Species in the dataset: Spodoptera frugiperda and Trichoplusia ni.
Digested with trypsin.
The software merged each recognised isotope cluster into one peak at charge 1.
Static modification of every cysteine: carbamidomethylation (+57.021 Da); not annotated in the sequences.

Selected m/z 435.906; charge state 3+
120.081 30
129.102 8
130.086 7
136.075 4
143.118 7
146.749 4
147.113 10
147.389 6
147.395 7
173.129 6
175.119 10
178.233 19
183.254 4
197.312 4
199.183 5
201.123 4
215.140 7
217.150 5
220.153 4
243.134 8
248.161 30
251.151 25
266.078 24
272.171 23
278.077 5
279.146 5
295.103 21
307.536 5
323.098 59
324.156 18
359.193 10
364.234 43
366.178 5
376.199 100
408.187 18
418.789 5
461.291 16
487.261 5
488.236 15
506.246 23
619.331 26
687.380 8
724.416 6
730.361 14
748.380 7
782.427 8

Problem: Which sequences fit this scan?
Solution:
#1 LHLPPELEETK [99%]

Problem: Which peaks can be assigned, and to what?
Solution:
129.102 → y1-H2O
130.086 → y1-NH3
147.113 → y1
248.161 → y2
251.151 → b2
324.156 → int. PPE
359.193 → y3-H2O
364.234 → b3
366.178 → y6-NH3^2
461.291 → b4
488.236 → y4-H2O
506.246 → y4
619.331 → y5
687.380 → b6
730.361 → y6-H2O
748.380 → y6

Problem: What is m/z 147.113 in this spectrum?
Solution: mz=147.113; ion=y1; description=the last residue (K), charge 1+